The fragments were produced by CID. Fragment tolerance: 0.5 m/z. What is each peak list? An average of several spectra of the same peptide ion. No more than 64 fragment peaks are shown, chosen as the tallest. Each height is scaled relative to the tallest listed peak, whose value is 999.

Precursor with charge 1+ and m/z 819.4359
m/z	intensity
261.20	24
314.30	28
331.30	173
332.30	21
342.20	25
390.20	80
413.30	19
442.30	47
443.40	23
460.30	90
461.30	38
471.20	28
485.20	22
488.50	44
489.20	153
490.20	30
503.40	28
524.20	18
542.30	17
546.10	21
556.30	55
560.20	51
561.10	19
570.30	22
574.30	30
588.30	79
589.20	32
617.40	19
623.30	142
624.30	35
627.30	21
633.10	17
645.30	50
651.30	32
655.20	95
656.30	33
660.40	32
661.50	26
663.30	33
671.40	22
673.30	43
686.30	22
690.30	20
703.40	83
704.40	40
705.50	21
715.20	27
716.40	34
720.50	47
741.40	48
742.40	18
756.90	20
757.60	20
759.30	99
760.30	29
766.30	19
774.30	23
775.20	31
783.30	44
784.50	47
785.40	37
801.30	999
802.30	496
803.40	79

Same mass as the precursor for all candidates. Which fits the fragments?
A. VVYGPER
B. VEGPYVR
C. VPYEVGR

C, which is VPYEVGR.

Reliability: firm
Annotated peaks:
ion	m/z
p-H2O	801.30
y3	331.30
b4	489.20
y5	623.30
y4	460.30
y6-NH3	703.40
y6-NH3 M+1	704.40
y4 M+1	461.30
y5 M+1	624.30
b4 M+1	490.20